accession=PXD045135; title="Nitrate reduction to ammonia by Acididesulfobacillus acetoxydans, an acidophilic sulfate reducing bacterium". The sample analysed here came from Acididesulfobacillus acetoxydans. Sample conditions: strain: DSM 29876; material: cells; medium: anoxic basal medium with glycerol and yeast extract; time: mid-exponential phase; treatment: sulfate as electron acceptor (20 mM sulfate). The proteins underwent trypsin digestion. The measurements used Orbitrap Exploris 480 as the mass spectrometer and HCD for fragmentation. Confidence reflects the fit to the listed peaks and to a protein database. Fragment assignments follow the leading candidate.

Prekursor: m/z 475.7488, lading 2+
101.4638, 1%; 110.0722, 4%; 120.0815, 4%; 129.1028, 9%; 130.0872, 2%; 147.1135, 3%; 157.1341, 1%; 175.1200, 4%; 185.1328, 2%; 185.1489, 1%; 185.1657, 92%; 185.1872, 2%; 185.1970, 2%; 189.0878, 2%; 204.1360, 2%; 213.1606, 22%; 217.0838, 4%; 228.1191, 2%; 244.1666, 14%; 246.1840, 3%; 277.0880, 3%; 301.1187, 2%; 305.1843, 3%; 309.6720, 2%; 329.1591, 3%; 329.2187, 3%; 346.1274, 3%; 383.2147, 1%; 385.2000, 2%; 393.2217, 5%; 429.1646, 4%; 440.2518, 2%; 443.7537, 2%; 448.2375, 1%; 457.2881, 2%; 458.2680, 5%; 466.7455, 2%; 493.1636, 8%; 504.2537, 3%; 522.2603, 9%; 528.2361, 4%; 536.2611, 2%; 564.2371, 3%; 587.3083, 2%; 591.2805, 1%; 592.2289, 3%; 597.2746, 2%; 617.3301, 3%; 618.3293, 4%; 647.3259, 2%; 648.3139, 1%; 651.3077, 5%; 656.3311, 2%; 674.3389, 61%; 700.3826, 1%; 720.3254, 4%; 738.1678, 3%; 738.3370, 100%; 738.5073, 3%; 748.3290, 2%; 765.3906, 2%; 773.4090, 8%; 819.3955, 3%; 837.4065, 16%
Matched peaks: [(147.1135, "y1"), (246.1840, "y2"), (393.2217, "y3"), (522.2603, "y4"), (651.3077, "y5"), (738.3370, "y6"), (837.4065, "y7"), (213.1606, "b2"), (129.1028, "y1-H2O"), (130.0872, "y1-NH3"), (329.2187, "y3-CH4SO"), (504.2537, "y4-H2O"), (587.3083, "y5-CH4SO"), (674.3389, "y6-CH4SO"), (720.3254, "y6-H2O"), (773.4090, "y7-CH4SO"), (819.3955, "y7-H2O"), (185.1657, "a2"), (466.7455, "p-H2O^2"), (189.0878, "int. SE-CO"), (217.0838, "int. SE"), (277.0880, "int. EM[+15.9949]"), (346.1274, "int. SEE"), (493.1636, "int. SEEM[+15.9949]")]
Suggested sequence: LVSEEM[+15.9949]VK
Conf.: confident
Mods: oxidation on M6; Theoretical neutral mass: 949.4790 Da; Backbone bonds with an ion: 7 of 7; Organism: Acididesulfobacillus acetoxydans; Observed mass: 949.483 Da; Residues the ladder does not order: none